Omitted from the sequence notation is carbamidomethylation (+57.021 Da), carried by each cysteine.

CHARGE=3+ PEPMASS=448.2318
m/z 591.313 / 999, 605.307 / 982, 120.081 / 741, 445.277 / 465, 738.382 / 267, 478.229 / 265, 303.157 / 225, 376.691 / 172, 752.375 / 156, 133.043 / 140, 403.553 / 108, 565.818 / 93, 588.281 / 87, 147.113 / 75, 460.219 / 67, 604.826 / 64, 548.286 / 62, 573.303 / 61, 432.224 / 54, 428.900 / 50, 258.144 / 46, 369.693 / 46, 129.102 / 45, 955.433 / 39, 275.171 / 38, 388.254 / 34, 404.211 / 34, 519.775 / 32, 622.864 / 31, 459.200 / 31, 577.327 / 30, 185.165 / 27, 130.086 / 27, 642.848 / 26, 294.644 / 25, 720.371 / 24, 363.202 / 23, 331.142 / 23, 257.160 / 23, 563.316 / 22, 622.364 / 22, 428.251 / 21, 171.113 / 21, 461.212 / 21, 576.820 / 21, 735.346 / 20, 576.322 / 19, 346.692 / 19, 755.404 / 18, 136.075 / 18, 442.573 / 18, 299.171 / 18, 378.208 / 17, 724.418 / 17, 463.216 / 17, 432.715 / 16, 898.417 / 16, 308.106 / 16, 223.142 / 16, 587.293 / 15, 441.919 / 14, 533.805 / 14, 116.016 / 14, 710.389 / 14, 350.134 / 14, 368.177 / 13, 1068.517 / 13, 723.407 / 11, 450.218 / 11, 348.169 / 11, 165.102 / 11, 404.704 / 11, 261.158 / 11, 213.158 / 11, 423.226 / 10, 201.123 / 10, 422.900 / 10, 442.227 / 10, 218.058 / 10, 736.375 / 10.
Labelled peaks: 147.113: y1, 275.171: y2, 388.254: y3, 445.277: y4, 223.142: y4 2+, 605.307: y5, 303.157: y5 2+, 752.375: y6, 376.691: y6 2+, 363.202: b3, 478.229: b4, 591.313: b5, 738.382: b6, 369.693: b6 2+, 898.417: b7, 955.433: b8, 1068.517: b9, 129.102: y1-H2O, 130.086: y1-NH3, 257.160: y2-H2O, 258.144: y2-NH3, 428.251: y4-NH3, 588.281: y5-NH3, 294.644: y5-NH3 2+, 735.346: y6-NH3, 368.177: y6-NH3 2+, 460.219: b4-H2O, 573.303: b5-H2O, 720.371: b6-H2O, 563.316: a5, 710.389: a6, 442.227: prec-H2O 3+, 171.113: internal GL, 218.058: internal CG, 261.158: internal LF, 299.171: internal GLQ, 308.106: internal FC, 331.142: internal CGL, 350.134: internal AYD, 459.200: internal CGLQ, 463.216: internal AYDL, 120.081: Imm-F, 133.043: Imm-C(cam), 136.075: Imm-Y
Leading candidate: KAYDLFCGLQK
Posterior probability: 99%
Mods: only the fixed ones; Elemental formula: C61H95N15O17S; Calculated mass: 1341.6751 Da; Order not shown by the fragments: K1-Y3

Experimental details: Fragmentation used: HCD. Origin: chemical peptide synthesis.